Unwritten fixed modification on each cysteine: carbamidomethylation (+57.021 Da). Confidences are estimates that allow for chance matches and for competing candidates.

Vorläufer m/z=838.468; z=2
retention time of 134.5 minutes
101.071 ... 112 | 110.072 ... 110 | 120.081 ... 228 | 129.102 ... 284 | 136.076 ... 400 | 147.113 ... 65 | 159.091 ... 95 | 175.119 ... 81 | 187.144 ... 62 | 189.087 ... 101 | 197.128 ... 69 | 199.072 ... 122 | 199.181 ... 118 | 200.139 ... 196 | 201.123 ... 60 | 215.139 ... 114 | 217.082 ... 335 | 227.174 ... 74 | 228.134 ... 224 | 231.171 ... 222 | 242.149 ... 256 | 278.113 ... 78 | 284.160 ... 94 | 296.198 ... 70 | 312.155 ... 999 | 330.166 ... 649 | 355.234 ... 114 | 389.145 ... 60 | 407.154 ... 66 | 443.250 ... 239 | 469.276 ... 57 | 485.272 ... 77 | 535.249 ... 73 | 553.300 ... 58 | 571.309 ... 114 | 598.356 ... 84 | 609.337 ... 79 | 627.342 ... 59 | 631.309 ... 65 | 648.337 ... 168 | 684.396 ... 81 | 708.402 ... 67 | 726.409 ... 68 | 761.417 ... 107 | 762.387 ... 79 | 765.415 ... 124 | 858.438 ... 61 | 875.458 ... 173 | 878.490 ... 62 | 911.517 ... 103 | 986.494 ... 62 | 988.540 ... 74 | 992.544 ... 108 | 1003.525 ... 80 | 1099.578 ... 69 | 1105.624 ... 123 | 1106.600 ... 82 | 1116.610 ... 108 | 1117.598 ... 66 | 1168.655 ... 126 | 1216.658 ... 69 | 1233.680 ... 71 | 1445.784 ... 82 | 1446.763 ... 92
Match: DTILQLNLKEYNLV
Estimated probability: 99%
Formula: C76H126N18O24; Monoisotopic mass: 1674.9192 Da
Peak labels:
- 231.171: y2
- 765.415: y6
- 878.490: y7
- 992.544: y8
- 1105.624: y9
- 1233.680: y10
- 217.082: b2
- 330.166: b3
- 443.250: b4
- 571.309: b5
- 684.396: b6
- 911.517: b8
- 1168.655: b10
- 1216.658: y10-NH3
- 199.072: b2-H2O
- 312.155: b3-H2O
- 553.300: b5-H2O
- 189.087: a2
- 187.144: internal-TI-CO
- 197.128: internal-TI-H2O
- 199.181: internal-IL-CO
- 200.139: internal-LN-CO
- 215.139: internal-TI
- 227.174: internal-IL
- 228.134: internal-LN
- 242.149: internal-LQ
- 278.113: internal-YN
- 355.234: internal-ILQ
- 389.145: internal-EYN-H2O
- 407.154: internal-EYN
- 469.276: internal-LQLN
- 485.272: internal-NLKE
- 535.249: internal-KEYN
- 101.071: imm(Q)
- 136.076: imm(Y)

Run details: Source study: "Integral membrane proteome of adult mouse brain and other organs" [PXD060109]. Sample organism: Mus musculus. Sample conditions: genotype: wild type; material: bladder; extract: integral membrane fraction (carbonate-extracted); time: adult. Digestion of the proteins employed trypsin.